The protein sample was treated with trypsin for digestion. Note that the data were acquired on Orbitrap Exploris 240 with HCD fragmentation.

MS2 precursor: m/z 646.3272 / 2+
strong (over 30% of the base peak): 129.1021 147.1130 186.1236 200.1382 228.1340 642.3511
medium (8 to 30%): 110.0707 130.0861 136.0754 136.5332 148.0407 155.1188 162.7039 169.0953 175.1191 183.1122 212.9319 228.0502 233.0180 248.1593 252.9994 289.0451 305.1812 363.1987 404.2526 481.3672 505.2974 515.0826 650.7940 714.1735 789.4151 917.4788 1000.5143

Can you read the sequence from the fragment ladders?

From precursor m/z 646.3272 and charge 2+, the neutral mass comes to 1290.640 Da.

For the y series, read from the C-terminus and start from water plus a proton (19.018):
y1 147.1130: +128.0952 = K
y2 248.1593: +101.0463 = T
y3 305.1812: +57.0219 = G
y4 404.2526: +99.0714 = V
y5 505.2974: +101.0448 = T
y6 642.3511: +137.0537 = H
y7 789.4151: +147.0640 = F
y8 917.4788: +128.0637 = Q
MH+ minus the last y ion: 374.17 = an unread stretch

The steps fix {374.17}QFHTVGTK, where a mass stands for residues that they leave open.

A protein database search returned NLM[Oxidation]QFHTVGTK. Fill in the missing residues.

- NLM[Oxidation]: calculated 374.162, observed 374.17
Whole peptide: calculated 1290.639 Da, measured 1290.640.

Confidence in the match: very high, 99%
Peak annotations: a2 at 200.14, y1-H2O at 129.10, y1 at 147.11, b2 at 228.13, y6 at 642.35, y9-CH4SO at 1000.51, y7 at 789.42, y5 at 505.30, y3 at 305.18, y1-NH3 at 130.09, y8 at 917.48, y4 at 404.25, y2 at 248.16, Imm-H at 110.07